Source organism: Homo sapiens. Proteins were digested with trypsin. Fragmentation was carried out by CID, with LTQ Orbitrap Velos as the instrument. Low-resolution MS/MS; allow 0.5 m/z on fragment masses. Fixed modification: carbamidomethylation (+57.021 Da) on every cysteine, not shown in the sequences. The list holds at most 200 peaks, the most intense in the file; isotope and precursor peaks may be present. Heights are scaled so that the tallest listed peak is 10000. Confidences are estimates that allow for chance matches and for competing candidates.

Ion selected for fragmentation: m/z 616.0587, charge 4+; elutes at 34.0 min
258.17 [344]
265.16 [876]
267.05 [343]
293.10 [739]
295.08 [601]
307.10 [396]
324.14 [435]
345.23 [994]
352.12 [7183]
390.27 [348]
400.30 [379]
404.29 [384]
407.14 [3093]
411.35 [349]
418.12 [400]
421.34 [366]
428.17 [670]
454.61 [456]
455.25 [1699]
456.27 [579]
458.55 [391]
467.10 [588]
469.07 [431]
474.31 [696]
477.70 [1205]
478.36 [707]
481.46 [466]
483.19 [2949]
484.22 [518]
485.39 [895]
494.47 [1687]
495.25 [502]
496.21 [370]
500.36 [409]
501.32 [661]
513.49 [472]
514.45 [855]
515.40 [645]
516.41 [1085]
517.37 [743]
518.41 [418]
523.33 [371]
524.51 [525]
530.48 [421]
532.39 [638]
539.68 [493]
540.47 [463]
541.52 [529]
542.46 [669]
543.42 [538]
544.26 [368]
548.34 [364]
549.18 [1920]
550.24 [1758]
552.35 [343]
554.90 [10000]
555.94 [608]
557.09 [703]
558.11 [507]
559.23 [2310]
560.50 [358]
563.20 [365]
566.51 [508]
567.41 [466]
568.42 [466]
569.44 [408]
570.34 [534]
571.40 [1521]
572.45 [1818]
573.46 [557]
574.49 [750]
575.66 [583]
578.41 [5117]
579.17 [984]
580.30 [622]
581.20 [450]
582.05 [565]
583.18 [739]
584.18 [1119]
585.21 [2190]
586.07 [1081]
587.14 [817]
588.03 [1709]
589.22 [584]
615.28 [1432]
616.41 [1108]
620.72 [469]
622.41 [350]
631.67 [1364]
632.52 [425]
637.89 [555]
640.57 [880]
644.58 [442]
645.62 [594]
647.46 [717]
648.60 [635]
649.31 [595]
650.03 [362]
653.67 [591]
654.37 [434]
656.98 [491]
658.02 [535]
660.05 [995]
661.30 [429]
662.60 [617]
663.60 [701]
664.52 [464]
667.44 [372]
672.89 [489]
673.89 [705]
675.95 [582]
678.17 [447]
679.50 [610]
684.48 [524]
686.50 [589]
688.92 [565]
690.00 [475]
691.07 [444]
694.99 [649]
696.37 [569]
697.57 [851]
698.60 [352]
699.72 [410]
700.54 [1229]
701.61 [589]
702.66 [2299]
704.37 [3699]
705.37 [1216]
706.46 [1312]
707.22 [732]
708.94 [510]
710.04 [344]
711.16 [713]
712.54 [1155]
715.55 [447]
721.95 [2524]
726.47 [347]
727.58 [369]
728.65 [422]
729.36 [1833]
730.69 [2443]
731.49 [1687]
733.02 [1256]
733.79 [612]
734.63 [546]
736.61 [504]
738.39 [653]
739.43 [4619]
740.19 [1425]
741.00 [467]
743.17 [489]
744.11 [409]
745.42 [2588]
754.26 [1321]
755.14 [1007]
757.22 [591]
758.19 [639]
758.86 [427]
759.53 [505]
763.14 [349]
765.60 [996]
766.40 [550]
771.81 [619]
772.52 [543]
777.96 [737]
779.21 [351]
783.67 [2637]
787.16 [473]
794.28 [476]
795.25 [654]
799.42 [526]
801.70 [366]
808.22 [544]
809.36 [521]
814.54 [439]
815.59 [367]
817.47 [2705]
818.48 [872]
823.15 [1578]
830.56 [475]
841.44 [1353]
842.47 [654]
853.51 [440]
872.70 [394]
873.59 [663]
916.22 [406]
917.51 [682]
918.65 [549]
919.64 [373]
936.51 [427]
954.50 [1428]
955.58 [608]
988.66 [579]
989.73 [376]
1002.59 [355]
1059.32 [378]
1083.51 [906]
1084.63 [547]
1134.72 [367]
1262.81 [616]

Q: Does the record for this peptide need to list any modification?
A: No, none to report.

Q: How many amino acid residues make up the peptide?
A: 21 residues in total.

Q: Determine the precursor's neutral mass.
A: 2460.206 Da. Working: subtract the proton mass 1.00728 from the m/z, then multiply by 4.

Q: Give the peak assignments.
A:
y3: 345.23
y4: 474.31
b4: 485.39
b14^3: 549.18
y15^3: 578.41
y10^2 or y5-18: 585.21
y18^3: 702.66
y6: 704.37
y6 13C: 705.37
b6: 729.36
b13-18^2 or y19^3: 745.42
b13^2: 754.26
y20^3: 783.67
y7: 817.47
y7 13C: 818.48
b14^2: 823.15
y8: 954.50
y8 13C: 955.58

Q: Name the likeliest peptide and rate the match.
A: {"LDQKEDGSKYETIHLTEEPTK": "very strong"}

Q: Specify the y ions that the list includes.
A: y3, y4, y6, y7, y8, y15, y18 and y20.

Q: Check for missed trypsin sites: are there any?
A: The enzyme failed to cut after K4 and K9, giving a count of 2.

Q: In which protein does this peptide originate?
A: Activity-dependent neuroprotector homeobox protein (ADNP, Q9H2P0), residues 927 to 947.

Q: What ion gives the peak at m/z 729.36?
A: Identity of m/z 729.36: b6 - the first 6 residues (LDQKED), charge 1+.